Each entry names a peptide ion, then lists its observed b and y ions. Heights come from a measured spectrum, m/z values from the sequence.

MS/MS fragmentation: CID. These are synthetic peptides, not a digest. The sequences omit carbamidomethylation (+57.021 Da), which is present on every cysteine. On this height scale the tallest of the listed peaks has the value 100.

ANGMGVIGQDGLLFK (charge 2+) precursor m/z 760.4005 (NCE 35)
243.109 : 4% <b3>
294.181 : 9% <y2>
374.149 : 4% <b4>
407.265 : 7% <y3>
431.171 : 2% <b5>
439.243 : 2% <y8++>
520.349 : 4% <y4>
530.239 : 7% <b6>
545.319 : 2% <y10++>
577.371 : 11% <y5>
639.350 : 17% <y12++>
643.323 : 12% <b7>
667.860 : 15% <y13++>
692.398 : 15% <y6>
700.345 : 5% <b8>
820.456 : 11% <y7>
828.403 : 6% <b9>
877.478 : 100% <y8>
943.430 : 8% <b10>
990.562 : 89% <y9>
1000.452 : 3% <b11>
1089.630 : 10% <y10>
1113.536 : 5% <b12>
1146.652 : 34% <y11>
1226.620 : 8% <b13>
1277.692 : 6% <y12>
1334.714 : 2% <y13>
1373.688 : 14% <b14>

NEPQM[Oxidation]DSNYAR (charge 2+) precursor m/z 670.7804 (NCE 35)
244.093 : 2% <b2>
246.156 : 1% <y2>
341.146 : 1% <b3>
409.219 : 1% <y3>
469.204 : 1% <b4>
500.711 : 1% <y8++>
523.262 : 1% <y4>
549.238 : 100% <y9++>
610.294 : 3% <y5>
613.759 : 2% <y10++>
616.240 : 1% <b5>
725.321 : 2% <y6>
731.266 : 1% <b6>
818.299 : 1% <b7>
872.357 : 3% <y7>
932.341 : 1% <b8>
1000.415 : 1% <y8>
1095.405 : 1% <b9>
1097.468 : 14% <y9>
1166.442 : 1% <b10>

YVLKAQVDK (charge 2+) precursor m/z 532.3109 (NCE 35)
245.137 : 1% <y4++>
252.663 : 1% <b4++>
262.140 : 8% <y2>
263.139 : 34% <b2>
280.656 : 1% <y5++>
288.181 : 1% <b5++>
344.703 : 2% <y6++>
361.208 : 5% <y3>
376.223 : 6% <b3>
401.245 : 37% <y7++>
401.745 : 37% <b7++>
450.779 : 15% <y8++>
459.258 : 1% <b8++>
489.267 : 5% <y4>
504.318 : 3% <b4>
560.304 : 48% <y5>
575.355 : 4% <b5>
688.399 : 40% <y6>
703.414 : 4% <b6>
801.483 : 100% <y7>
802.482 : 42% <b7>
900.551 : 3% <y8>
917.509 : 22% <b8>

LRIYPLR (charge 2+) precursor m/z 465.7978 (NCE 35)
175.119 : 55% <y1>
270.192 : 24% <b2>
273.674 : 1% <b4++>
274.663 : 1% <y4++>
288.203 : 2% <y2>
322.200 : 16% <b5++>
331.205 : 1% <y5++>
378.742 : 2% <b6++>
383.277 : 6% <b3>
385.256 : 28% <y3>
409.256 : 10% <y6++>
546.340 : 49% <b4>
548.319 : 40% <y4>
643.393 : 5% <b5>
661.403 : 100% <y5>
756.477 : 99% <b6>
817.504 : 1% <y6>

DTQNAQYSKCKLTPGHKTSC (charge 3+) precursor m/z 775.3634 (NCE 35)
217.082 : 1% <b2>
248.115 : 1% <y4++>
266.081 : 8% <y2>
316.645 : 1% <y5++>
345.140 : 2% <b3>
345.155 : 2% <y6++>
367.128 : 5% <y3>
393.682 : 11% <y7++>
444.206 : 5% <y8++>
459.183 : 7% <b4>
495.223 : 16% <y4>
500.748 : 2% <y9++>
518.738 : 1% <b9++>
530.221 : 27% <b5>
564.795 : 3% <y10++>
598.754 : 2% <b10++>
632.282 : 16% <y5>
644.810 : 16% <y11++>
658.279 : 6% <b6>
662.801 : 9% <b11++>
689.304 : 16% <y6>
708.858 : 16% <y12++>
719.343 : 48% <b12++>
752.374 : 30% <y13++>
786.356 : 100% <y7>
818.393 : 3% <b14++>
821.342 : 8% <b7>
833.906 : 28% <y14++>
846.904 : 3% <b15++>
887.404 : 45% <y8>
897.935 : 23% <y15++>
908.374 : 6% <b8>
915.434 : 20% <b16++>
933.453 : 39% <y16++>
979.481 : 39% <b17++>
990.475 : 60% <y17++>
1000.488 : 19% <y9>
1030.005 : 11% <b18++>
1036.469 : 5% <b9>
1054.504 : 13% <y18++>
1073.521 : 16% <b19++>
1105.028 : 7% <y19++>
1128.583 : 2% <y10>
1196.500 : 8% <b10>
1288.614 : 2% <y11>
1324.595 : 4% <b11>
1437.679 : 1% <b12>
1503.741 : 1% <y13>
1538.727 : 2% <b13>
1829.860 : 1% <b16>

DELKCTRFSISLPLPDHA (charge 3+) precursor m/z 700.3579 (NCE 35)
220.100 : 1% <y4++>
227.114 : 9% <y2>
245.077 : 10% <b2>
325.169 : 7% <y6++>
342.141 : 2% <y3>
358.161 : 5% <b3>
374.171 : 1% <b6++>
381.711 : 2% <y7++>
425.227 : 1% <y8++>
439.194 : 38% <y4>
452.221 : 7% <b7++>
481.769 : 1% <y9++>
486.256 : 2% <b4>
525.285 : 4% <y10++>
525.755 : 4% <b8++>
552.278 : 7% <y5>
569.271 : 12% <b9++>
625.814 : 21% <b10++>
649.330 : 100% <y6>
669.330 : 24% <b11++>
676.870 : 19% <y12++>
725.872 : 46% <b12++>
727.394 : 13% <y13++>
747.334 : 2% <b6>
762.414 : 8% <y7>
774.398 : 14% <b13++>
807.409 : 41% <y14++>
830.940 : 36% <b14++>
849.446 : 24% <y8>
871.456 : 29% <y15++>
879.466 : 4% <b15++>
903.435 : 5% <b7>
927.998 : 21% <y16++>
936.980 : 46% <b16++>
962.531 : 5% <y9>
992.520 : 1% <y17++>
1005.509 : 6% <b17++>
1049.563 : 3% <y10>
1050.504 : 3% <b8>
1137.536 : 2% <b9>
1196.631 : 3% <y11>
1250.620 : 3% <b10>
1337.652 : 2% <b11>
1450.736 : 6% <b12>
1453.780 : 1% <y13>
1547.789 : 1% <b13>
1613.810 : 1% <y14>

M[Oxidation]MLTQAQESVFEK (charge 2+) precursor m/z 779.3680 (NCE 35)
276.155 : 5% <y2>
279.083 : 30% <b2>
369.687 : 1% <y6++>
392.167 : 24% <b3>
423.224 : 57% <y3>
433.716 : 2% <y7++>
469.235 : 1% <y8++>
493.215 : 20% <b4>
522.292 : 22% <y4>
533.264 : 5% <y9++>
609.324 : 40% <y5>
621.273 : 23% <b5>
640.330 : 7% <y11++>
692.311 : 23% <b6>
705.850 : 11% <y12++>
738.367 : 54% <y6>
820.369 : 17% <b7>
866.425 : 59% <y7>
937.463 : 96% <y8>
949.412 : 18% <b8>
1036.444 : 6% <b9>
1065.521 : 66% <y9>
1135.512 : 24% <b10>
1166.569 : 89% <y10>
1279.653 : 100% <y11>
1282.581 : 12% <b11>
1411.623 : 13% <b12>

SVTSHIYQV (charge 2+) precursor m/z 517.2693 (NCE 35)
187.108 : 6% <b2>
246.145 : 10% <y2>
288.155 : 1% <b3>
313.169 : 1% <b6++>
330.179 : 1% <y5++>
373.695 : 1% <y6++>
375.187 : 1% <b4>
394.701 : 3% <b7++>
409.208 : 7% <y3>
424.219 : 4% <y7++>
458.730 : 100% <b8++>
512.246 : 1% <b5>
522.292 : 1% <y4>
625.330 : 7% <b6>
659.351 : 1% <y5>
746.383 : 1% <y6>
788.394 : 33% <b7>
847.431 : 18% <y7>
916.452 : 33% <b8>

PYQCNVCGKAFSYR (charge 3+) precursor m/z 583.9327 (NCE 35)
169.595 : 1% <y2++>
175.119 : 1% <y1>
261.123 : 10% <b2>
322.164 : 1% <y5++>
338.182 : 1% <y2>
386.211 : 3% <y6++>
389.182 : 7% <b3>
414.722 : 2% <y7++>
425.214 : 7% <y3>
494.737 : 6% <y8++>
544.271 : 6% <y9++>
549.213 : 6% <b4>
572.283 : 20% <y4>
601.293 : 6% <y10++>
643.320 : 20% <y5>
663.255 : 5% <b5>
663.292 : 5% <b11++>
681.308 : 46% <y11++>
745.337 : 100% <y12++>
762.324 : 6% <b6>
771.415 : 3% <y6>
788.340 : 4% <b13++>
826.869 : 61% <y13++>
828.436 : 20% <y7>
922.355 : 3% <b7>
979.376 : 1% <b8>
988.467 : 5% <y8>
1087.535 : 1% <y9>
1107.471 : 1% <b9>
1201.578 : 1% <y10>
1361.609 : 1% <y11>

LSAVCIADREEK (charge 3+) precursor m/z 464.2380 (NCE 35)
147.113 : 1% <y1>
201.123 : 12% <b2>
203.103 : 1% <y3++>
272.160 : 1% <b3>
276.155 : 4% <y2>
281.153 : 2% <y4++>
338.667 : 1% <y5++>
371.229 : 1% <b4>
374.185 : 1% <y6++>
405.198 : 1% <y3>
430.727 : 1% <y7++>
493.758 : 1% <b9++>
510.743 : 15% <y8++>
531.260 : 1% <b5>
558.279 : 3% <b10++>
560.277 : 1% <y9++>
595.795 : 100% <y10++>
622.801 : 1% <b11++>
639.311 : 71% <y11++>
644.344 : 49% <b6>
676.326 : 1% <y5>
715.381 : 1% <b7>
747.363 : 1% <y6>
830.408 : 1% <b8>
860.447 : 1% <y7>
986.509 : 1% <b9>
1020.478 : 1% <y8>
1115.551 : 1% <b10>

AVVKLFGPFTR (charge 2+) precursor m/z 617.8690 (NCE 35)
175.119 : 1% <y1>
256.184 : 1% <b5++>
270.181 : 6% <b3>
276.167 : 1% <y2>
289.158 : 1% <y5++>
358.229 : 1% <b7++>
362.692 : 1% <y6++>
398.276 : 7% <b4>
419.235 : 1% <y7++>
423.235 : 1% <y3>
480.289 : 1% <b9++>
483.282 : 35% <y8++>
511.360 : 31% <b5>
520.288 : 19% <y4>
532.816 : 41% <y9++>
577.309 : 53% <y5>
582.350 : 4% <y10++>
658.429 : 17% <b6>
715.450 : 7% <b7>
724.378 : 100% <y6>
812.503 : 1% <b8>
837.462 : 77% <y7>
959.571 : 1% <b9>
965.557 : 15% <y8>
1060.619 : 2% <b10>
1064.625 : 5% <y9>

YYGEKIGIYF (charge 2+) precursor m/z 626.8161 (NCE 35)
327.134 : 27% <b2>
329.150 : 29% <y2>
370.721 : 1% <y6++>
377.692 : 1% <b6++>
384.155 : 4% <b3>
406.203 : 1% <b7++>
435.242 : 1% <y7++>
442.234 : 2% <y3>
463.753 : 1% <y8++>
499.255 : 2% <y4>
513.198 : 9% <b4>
544.277 : 24% <b9++>
545.284 : 7% <y9++>
612.339 : 8% <y5>
641.293 : 3% <b5>
740.434 : 11% <y6>
754.377 : 6% <b6>
811.398 : 2% <b7>
869.477 : 4% <y7>
924.483 : 44% <b8>
926.498 : 100% <y8>
1087.546 : 13% <b9>
1089.562 : 3% <y9>

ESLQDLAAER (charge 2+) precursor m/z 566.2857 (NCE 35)
175.119 : 7% <y1>
217.082 : 2% <b2>
280.164 : 1% <y5++>
304.162 : 33% <y2>
330.166 : 2% <b3>
337.677 : 1% <y6++>
375.199 : 81% <y3>
401.706 : 11% <y7++>
446.236 : 100% <y4>
458.225 : 18% <b4>
458.248 : 18% <y8++>
559.320 : 24% <y5>
573.251 : 1% <b5>
674.347 : 61% <y6>
686.336 : 9% <b6>
757.373 : 8% <b7>
802.405 : 19% <y7>
828.410 : 11% <b8>
915.489 : 7% <y8>
957.452 : 5% <b9>
1002.521 : 1% <y9>

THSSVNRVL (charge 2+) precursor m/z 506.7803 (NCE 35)
207.093 : 1% <b4++>
231.170 : 1% <y2>
239.114 : 52% <b2>
251.161 : 1% <y4++>
256.627 : 1% <b5++>
300.695 : 1% <y5++>
313.648 : 1% <b6++>
326.146 : 9% <b3>
344.211 : 1% <y6++>
387.271 : 2% <y3>
391.699 : 8% <b7++>
413.178 : 7% <b4>
441.233 : 42% <b8++>
456.257 : 21% <y8++>
501.314 : 11% <y4>
512.246 : 1% <b5>
600.383 : 8% <y5>
626.289 : 1% <b6>
687.415 : 33% <y6>
774.447 : 100% <y7>
782.390 : 1% <b7>
881.459 : 1% <b8>
911.506 : 1% <y8>